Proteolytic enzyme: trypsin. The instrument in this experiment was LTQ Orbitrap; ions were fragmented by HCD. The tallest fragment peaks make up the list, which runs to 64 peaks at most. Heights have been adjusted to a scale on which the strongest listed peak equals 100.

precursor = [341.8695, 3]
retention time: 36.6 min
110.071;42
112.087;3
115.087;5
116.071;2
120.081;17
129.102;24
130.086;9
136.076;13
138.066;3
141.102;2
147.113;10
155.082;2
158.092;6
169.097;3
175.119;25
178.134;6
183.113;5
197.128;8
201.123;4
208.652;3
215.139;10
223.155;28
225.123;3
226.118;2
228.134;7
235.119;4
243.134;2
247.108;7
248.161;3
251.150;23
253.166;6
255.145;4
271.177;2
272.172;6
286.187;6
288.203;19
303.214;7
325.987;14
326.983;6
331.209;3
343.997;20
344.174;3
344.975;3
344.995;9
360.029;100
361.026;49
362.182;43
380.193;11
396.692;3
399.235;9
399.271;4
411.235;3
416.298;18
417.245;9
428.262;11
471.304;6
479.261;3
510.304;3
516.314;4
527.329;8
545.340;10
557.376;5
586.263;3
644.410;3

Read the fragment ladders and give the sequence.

A neutral mass of 1022.587 Da follows from the precursor at m/z 341.8695 with charge 3+.

From a start of water plus a proton (19.018), the y ions read from the C-terminal end:
y1 147.113: +128.095 = K
y2 303.214: +156.101 = R
y3 416.298: +113.084 = L/I
y4 545.340: +129.042 = E
y5 644.410: +99.070 = V
MH+ minus the last y ion: 379.18 = a gap (residues unknown)

b series (read from the N-terminus; start 1.007, a proton):
b2 251.150: +250.143 = a gap that may be H + L/I (this step gives no order)
b3 380.193: +129.043 = E
b4 479.261: +99.068 = V

That gives (250.143 Da)EVELRK; these steps do not settle the rest. Mass does not tell L from I, so L stands for either.

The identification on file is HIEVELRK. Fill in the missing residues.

Gap 250.143 -> HI (250.143)
Whole peptide: calculated 1022.587 Da, measured 1022.587.

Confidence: 0.99
Ions assigned:
  110.071 immonium H
  112.087 immonium R-NH3
  129.102 y1-H2O
  130.086 y1-NH3
  147.113 y1
  208.652 y3++
  223.155 a2
  251.150 b2
  286.187 y2-NH3
  303.214 y2
  362.182 b3-H2O
  380.193 b3
  399.235 int ELR
  399.271 y3-NH3
  416.298 y3
  479.261 b4
  527.329 y4-H2O
  545.340 y4
  644.410 y5